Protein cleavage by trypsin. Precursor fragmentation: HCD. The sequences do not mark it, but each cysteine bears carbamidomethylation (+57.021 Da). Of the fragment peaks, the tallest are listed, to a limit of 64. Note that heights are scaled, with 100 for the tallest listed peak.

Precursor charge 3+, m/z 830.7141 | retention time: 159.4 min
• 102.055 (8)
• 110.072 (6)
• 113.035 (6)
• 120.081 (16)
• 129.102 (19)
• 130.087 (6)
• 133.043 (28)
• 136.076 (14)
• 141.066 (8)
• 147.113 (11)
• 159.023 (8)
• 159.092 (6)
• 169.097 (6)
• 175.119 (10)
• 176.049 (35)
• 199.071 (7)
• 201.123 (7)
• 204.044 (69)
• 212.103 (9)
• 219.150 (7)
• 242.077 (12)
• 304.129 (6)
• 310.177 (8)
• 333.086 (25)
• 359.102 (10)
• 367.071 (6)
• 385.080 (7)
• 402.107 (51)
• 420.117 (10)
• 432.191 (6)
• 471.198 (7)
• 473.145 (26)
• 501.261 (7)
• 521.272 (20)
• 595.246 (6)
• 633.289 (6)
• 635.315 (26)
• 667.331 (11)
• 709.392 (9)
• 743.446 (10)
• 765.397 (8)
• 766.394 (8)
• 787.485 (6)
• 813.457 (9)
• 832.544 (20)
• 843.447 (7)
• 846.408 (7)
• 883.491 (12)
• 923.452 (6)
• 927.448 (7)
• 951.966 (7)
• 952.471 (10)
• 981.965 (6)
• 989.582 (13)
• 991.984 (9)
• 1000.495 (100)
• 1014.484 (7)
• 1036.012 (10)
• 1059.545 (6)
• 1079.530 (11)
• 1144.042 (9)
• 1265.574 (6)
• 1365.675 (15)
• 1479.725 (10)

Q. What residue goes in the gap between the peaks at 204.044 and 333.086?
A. The two peaks differ by 129.042; this matches glutamate (E), residue mass 129.043.

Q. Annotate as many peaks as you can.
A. y1 +K at 147.113, y2 +Y at 310.177, y4 +PN at 521.272, y5 +N at 635.315, y9 at 1059.545, y12^2+ +WQR at 765.397, y14^2+ +GV at 843.447, y15^2+ +C at 923.452, y16^2+ +G at 951.966, y17^2+ +P at 1000.495, y18^2+ +A at 1036.012, y19^2+ +S at 1079.530, y20^2+ +E at 1144.042, b1 +[Carbamyl]-C at 204.044, b2 +E at 333.086, b3 +S at 420.117, y1-18 at 129.102, y1-17 at 130.087, y17-17^2+ at 991.984, b3-18 at 402.107, b4-18 at 473.145, a1 at 176.049, int AP at 169.097, int NP at 212.103, int PGCGV at 471.198, E immonium at 102.055, C(cam) immonium at 133.043, Y immonium at 136.076, W immonium at 159.092, y16^2+ isotope at 952.471

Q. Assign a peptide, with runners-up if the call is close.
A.
#1 [Carbamyl]-CESAPGCGVWQRPVIDNPNYK: confident, 99%

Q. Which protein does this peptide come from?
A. Calnexin (CANX, P27824), residues 360 to 380.

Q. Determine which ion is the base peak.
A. At m/z 1000.495 the ion is y17^2+, which denotes the last 17 residues (PGCGVWQRPVIDNPNYK), charge 2+.

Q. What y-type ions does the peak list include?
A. y1, y2, y4, y5, y9, y12, y14, y15, y16, y17, y18, y19 and y20.

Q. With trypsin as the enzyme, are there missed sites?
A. Missed cleavages: none.